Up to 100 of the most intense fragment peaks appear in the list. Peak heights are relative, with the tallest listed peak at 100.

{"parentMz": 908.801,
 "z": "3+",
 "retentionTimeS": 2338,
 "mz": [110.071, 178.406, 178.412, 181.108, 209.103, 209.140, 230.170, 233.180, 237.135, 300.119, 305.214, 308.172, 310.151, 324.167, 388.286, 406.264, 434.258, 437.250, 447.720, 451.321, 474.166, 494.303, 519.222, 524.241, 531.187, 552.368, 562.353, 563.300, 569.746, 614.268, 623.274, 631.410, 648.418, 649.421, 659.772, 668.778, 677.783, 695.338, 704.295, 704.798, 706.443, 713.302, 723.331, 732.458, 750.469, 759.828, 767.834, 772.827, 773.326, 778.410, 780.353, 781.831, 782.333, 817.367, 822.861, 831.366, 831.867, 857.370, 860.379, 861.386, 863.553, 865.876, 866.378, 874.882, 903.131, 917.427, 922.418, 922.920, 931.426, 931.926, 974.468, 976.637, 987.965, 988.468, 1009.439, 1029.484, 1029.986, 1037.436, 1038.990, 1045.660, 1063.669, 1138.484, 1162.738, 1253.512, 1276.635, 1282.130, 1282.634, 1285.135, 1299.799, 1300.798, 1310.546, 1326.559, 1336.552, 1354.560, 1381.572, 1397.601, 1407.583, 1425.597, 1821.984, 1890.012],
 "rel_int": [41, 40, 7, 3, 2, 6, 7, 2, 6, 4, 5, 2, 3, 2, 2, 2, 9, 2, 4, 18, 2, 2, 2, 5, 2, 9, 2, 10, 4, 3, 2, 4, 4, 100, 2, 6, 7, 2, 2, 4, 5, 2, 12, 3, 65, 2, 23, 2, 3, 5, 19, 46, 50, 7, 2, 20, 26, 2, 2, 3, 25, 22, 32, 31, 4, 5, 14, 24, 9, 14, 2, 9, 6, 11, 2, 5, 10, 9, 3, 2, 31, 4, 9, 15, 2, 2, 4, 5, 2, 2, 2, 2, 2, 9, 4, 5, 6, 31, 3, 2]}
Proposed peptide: [+304.2071]-EEC[+57.0215]GPC[+57.0215]TDTAHVSLITPTK[+304.2071]
Certainty: 0.99
Formula: C103[13C]14H192N26[15N]4O39S2
Monoisotopic mass: 2723.3755 Da
Share of listed intensity explained: 81%
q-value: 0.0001
Protein: AN1-type zinc finger protein 3 (ZFAND3, Q9H8U3)
Precursor neutral mass: 2723.381 Da
Order not shown by the fragments: P5-C6
Peak identities:
649.421 → y3
750.469 → y4
782.333 → b11++ iso1
781.831 → b11++
110.071 → immonium H
866.378 → b13-H2O++ iso1
1063.669 → y7
1425.597 → b10
874.882 → b13++
831.867 → b12++ iso1
863.553 → y5
922.920 → b14-H2O++ iso1
865.876 → b13-H2O++
831.366 → b12++
780.353 → b4
451.321 → y1
1253.512 → b8
922.418 → b14-H2O++
931.926 → b14++ iso1
723.331 → b3
988.468 → b15++ iso1
563.300 → b2
1029.986 → b16-H2O++ iso1
1162.738 → y8
976.637 → y6
1354.560 → b9
931.426 → b14++
1037.436 → b6
434.258 → b1
552.368 → y2
237.135 → internal-HV
209.140 → internal-HV-CO
1407.583 → b10-H2O
987.965 → b15++
305.214 → whole tag
1029.484 → b16-H2O++
1397.601 → a10
903.131 → precursor-NH3+++
1138.484 → b7
631.410 → y3-H2O
732.458 → y4-H2O
310.151 → internal-TAH
181.108 → internal-AH-CO
773.326 → b11-H2O++ iso1
324.167 → internal-HVS
772.827 → b11-H2O++
1300.798 → y9 iso1
1045.660 → y7-H2O
474.166 → internal-PC[+57.0215]TD
695.338 → a3
437.250 → internal-HVSL
308.172 → internal-AHV
1336.552 → b9-H2O
406.264 → a1
1009.439 → a6
209.103 → internal-AH
1326.559 → a9
1299.799 → y9

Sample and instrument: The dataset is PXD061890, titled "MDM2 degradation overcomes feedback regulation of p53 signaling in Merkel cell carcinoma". Species sampled: Homo sapiens. Digested with trypsin. Instrument: Orbitrap Fusion Lumos; fragmentation: HCD.